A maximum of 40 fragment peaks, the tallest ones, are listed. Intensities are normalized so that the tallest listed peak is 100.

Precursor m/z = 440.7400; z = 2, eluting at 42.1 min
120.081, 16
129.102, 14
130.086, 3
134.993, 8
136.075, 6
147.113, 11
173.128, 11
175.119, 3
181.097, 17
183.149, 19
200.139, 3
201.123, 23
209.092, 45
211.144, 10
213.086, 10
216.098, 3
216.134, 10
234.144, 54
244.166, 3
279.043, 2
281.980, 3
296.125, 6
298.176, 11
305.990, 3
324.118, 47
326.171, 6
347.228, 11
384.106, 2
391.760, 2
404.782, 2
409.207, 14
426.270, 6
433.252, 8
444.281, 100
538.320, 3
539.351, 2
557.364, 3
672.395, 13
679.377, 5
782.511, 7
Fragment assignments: 147.113 y1 | 234.144 y2 | 347.228 y3 | 444.281 y4 | 557.364 y5 | 672.395 y6 | 209.092 b2 | 324.118 b3 | 129.102 y1-H2O | 130.086 y1-NH3 | 216.134 y2-H2O | 426.270 y4-H2O | 539.351 y5-H2O | 181.097 a2 | 296.125 a3 | 173.128 internal IS-CO | 183.149 internal LP-CO | 201.123 internal IS | 211.144 internal LP | 213.086 internal PD | 298.176 internal PIS | 326.171 internal PDL
Proposed sequence: [-17.0265]-QPDLPISK
How sure: 0.99
Mods: cyclisation to pyroglutamate on the N-terminus | Chemical formula: C40H65N9O13 | Error: -5.4 ppm | Intensity explained: 82% | Bond coverage: 6 of 7 | Species: Homo sapiens | Observed mass: 879.465 Da

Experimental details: Species: Homo sapiens. Fragmentation = HCD.